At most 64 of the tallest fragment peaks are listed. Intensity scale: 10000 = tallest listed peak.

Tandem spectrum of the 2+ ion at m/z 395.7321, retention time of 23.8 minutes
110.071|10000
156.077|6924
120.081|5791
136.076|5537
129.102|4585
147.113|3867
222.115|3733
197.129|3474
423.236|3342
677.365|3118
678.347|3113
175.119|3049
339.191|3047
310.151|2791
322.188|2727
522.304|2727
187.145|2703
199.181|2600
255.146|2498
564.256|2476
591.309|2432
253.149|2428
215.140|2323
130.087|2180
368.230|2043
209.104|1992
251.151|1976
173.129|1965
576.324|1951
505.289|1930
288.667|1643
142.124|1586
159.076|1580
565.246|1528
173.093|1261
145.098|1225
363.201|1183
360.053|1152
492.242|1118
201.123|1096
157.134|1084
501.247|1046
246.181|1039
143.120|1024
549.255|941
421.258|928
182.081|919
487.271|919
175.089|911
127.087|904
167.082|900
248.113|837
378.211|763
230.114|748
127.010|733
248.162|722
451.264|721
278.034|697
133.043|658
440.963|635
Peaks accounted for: 156.077 (y1 +H); 255.146 (y2 +V); 368.230 (y3 +L); 505.289 (y4 +H); 253.149 (y4++); 576.324 (y5 +A); 288.667 (y5++); 677.365 (y6 +T); 339.191 (y6++); 215.140 (b2 +IT); 423.236 (b4 +AH); 197.129 (b2-H2O); 187.145 (a2); 310.151 (internal TAH); 322.188 (internal AHL); 421.258 (internal AHLV); 110.071 (H immonium)
Best match: ITAHLVH
Certainty: very strong, 99%
Modified residues: none
Molecular formula: C36H59N11O9
Mass error: -0.1 ppm
Matched intensity: 41%
Bond coverage: 6 of 6
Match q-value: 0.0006
Protein: 3-ketoacyl-CoA thiolase, mitochondrial (ACAA2, P42765)
Protein positions: 361-367
Organism: Homo sapiens
Measured neutral mass: 789.450 Da
Specificity: one end was not made by the enzyme
Stretches of unproven order: none

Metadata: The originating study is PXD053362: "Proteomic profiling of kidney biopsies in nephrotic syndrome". Sampled organism(s): Homo sapiens. Recorded for this sample: material: laser-microdissected kidney biopsy tissue (FFPE); clinical group: idiopathic nephrotic syndrome. Digestion of the proteins employed trypsin. Instrument used: Orbitrap Exploris 480. Fragmentation used: HCD.